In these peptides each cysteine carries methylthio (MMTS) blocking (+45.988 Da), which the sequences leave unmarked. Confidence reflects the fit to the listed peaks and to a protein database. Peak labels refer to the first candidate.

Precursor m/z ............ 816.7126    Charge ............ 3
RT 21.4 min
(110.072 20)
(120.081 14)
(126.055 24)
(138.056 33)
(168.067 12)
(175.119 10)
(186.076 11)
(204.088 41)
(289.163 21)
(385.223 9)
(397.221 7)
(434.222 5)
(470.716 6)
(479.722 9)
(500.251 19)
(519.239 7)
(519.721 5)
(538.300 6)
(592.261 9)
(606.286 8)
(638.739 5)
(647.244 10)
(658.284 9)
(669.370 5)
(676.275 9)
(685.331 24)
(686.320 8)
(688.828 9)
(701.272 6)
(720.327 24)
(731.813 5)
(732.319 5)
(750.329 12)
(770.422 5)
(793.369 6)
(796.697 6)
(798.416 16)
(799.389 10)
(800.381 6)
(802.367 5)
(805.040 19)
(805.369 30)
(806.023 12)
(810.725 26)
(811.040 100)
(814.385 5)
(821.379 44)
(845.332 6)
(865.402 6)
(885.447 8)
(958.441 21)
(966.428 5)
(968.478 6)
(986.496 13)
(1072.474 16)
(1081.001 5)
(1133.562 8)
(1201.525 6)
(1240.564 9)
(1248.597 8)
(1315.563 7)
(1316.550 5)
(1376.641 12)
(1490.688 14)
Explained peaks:
175.119  y1 +R
289.163  y2 +N
606.286  y5 +STE
720.327  y6 +N
821.379  y7 +T
958.441  y8 +H
479.722  y8 2+
1072.474  y9 +N
1201.525  y10 +E
1315.563  y11 +N
658.284  y11 2+
731.813  y12 2+ +F
385.223  b3 +RID
500.251  b4 +D
685.331  b6 +AN
798.416  b7 +I
885.447  b8 +S
986.496  b9 +T
1133.562  b10 +F
1376.641  b12 +NE
688.828  b12 2+
1490.688  b13 +N
814.385  b14 2+ +H
470.716  y8-H2O 2+
592.261  y10-H2O 2+
966.428  y17-NH3 2+
434.222  b8-H2O 2+
968.478  b9-H2O
805.369  b14-H2O 2+
770.422  a7
811.040  precursor-NH3 3+
110.072  imm. H
120.081  imm. F
732.319  y12 2+ 13C
Top candidate: RIDDANISTFNENHTNSTENR (prob. 0.99)
Modifications: none
Theoretical neutral mass: 2447.1062 Da
Error: +4.0 ppm
Intensity explained: 61%
Bond coverage: 15 of 20
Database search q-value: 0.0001
Protein match: Uncharacterized vacuolar membrane protein YNL115C (YNL115C, P53925)
Species: Saccharomyces cerevisiae
Measured neutral mass: 2447.116 Da

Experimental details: The sample comes from Saccharomyces cerevisiae. Conditions of this sample: material: mitochondria; method: Orbitrap Exploris 480, DDA positive mode. For digestion, trypsin was used.